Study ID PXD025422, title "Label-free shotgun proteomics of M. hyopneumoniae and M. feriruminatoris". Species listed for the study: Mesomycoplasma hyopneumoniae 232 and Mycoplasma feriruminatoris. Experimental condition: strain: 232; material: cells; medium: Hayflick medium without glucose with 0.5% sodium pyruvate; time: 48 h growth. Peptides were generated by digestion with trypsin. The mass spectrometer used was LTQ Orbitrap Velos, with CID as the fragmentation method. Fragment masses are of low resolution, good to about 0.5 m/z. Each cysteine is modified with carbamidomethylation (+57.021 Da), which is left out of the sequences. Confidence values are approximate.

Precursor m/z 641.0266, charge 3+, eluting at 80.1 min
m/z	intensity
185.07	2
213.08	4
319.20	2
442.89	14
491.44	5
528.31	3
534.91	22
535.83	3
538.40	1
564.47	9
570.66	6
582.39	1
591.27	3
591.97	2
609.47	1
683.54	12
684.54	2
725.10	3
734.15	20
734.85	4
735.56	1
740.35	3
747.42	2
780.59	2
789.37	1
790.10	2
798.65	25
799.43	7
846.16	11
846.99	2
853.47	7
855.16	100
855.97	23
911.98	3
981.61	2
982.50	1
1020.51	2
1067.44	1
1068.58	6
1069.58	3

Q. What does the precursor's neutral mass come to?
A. First m/z − 1.00728, then × 3: 1920.058 Da.

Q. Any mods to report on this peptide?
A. No.

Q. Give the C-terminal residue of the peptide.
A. K, that is, lysine.

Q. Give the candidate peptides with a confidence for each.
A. VIIETALLSPHEIADATK
Estimated confidence: secure, 99%

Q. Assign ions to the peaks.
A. 855.16 y16^2 | 798.65 y15^2 | 534.91 y10^2 | 734.15 y14^2 | 442.89 y8^2 | 683.54 y13^2 | 846.16 y16-H2O^2 | 564.47 y16-H2O^3 | 853.47 b8 | 1068.58 y10 | 491.44 y9^2 | 213.08 b2 | 591.27 y11^2 | 740.35 b7 | 1069.58 y10 iso1 | 528.31 a5 | 911.98 y17^2 | 981.61 y9 | 982.50 y9 iso1

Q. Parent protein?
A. Deoxyribose-phosphate aldolase (deoC, Q600B2, Mesomycoplasma hyopneumoniae), residues 123 to 140.

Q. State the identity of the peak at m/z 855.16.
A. It is y16^2 at m/z 855.16: the last 16 residues (IETALLSPHEIADATK), charge 2+.

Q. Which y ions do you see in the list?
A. y8, y9, y10, y11, y13, y14, y15, y16 and y17.

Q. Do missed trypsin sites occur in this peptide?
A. Missed sites: 0.